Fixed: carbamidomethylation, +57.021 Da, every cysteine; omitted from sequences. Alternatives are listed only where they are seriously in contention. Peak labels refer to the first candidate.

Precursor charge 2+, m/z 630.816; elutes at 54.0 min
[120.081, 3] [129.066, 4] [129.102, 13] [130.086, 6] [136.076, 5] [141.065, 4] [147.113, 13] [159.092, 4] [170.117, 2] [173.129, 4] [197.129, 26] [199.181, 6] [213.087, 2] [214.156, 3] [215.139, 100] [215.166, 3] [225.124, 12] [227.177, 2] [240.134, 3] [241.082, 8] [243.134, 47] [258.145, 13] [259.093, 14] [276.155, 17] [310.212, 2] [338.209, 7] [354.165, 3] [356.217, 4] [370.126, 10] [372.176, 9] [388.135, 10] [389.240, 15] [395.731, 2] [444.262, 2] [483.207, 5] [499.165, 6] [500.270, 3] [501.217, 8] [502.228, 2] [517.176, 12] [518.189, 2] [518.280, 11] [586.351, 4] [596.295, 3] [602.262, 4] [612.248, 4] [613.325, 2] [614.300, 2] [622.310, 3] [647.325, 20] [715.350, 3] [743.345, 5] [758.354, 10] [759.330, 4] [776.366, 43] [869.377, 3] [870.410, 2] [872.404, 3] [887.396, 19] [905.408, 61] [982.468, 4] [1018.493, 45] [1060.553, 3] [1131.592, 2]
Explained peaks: 147.113 [y1] | 276.155 [y2] | 389.240 [y3] | 518.280 [y4] | 647.325 [y5] | 776.366 [y6] | 905.408 [y7] | 1018.493 [y8] | 243.134 [b2] | 356.217 [b3] | 614.300 [b5] | 743.345 [b6] | 129.102 [y1-H2O] | 130.086 [y1-NH3] | 258.145 [y2-H2O] | 500.270 [y4-H2O] | 758.354 [y6-H2O] | 887.396 [y7-H2O] | 225.124 [b2-H2O] | 338.209 [b3-H2O] | 596.295 [b5-H2O] | 215.139 [a2] | 715.350 [a6] | 199.181 [int. LL-CO] | 227.177 [int. LL] | 241.082 [int. EE-H2O] | 259.093 [int. EE] | 354.165 [int. LEE-H2O] | 370.126 [int. EEE-H2O] | 372.176 [int. LEE] | 388.135 [int. EEE] | 501.217 [int. LEEE] | 517.176 [int. EEEE]
First choice: ELLEEEEIEK
Confidence: secure
Other possibilities: n/a
Modified residues: none
Calculated mass: 1259.6133 Da
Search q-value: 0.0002
Protein: Bridging integrator 2 (BIN2, Q9UBW5)
Residues: 314-323
Precursor neutral mass: 1259.617 Da
Order not fixed by the main ion series: E1-L2

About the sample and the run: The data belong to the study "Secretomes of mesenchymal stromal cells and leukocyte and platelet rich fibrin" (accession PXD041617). This one is from Homo sapiens. Conditioned media (48 h supplement-free culture or L-PRF), 3 kDa ultrafiltration, BCA assay, 10 µg protein trypsin digested; 0.5 µg peptides on Ultimate 3000 nano-LC with Orbitrap Exploris 480, label-free quantitation. For digestion, trypsin was used. For these spectra the fragmentation method was HCD.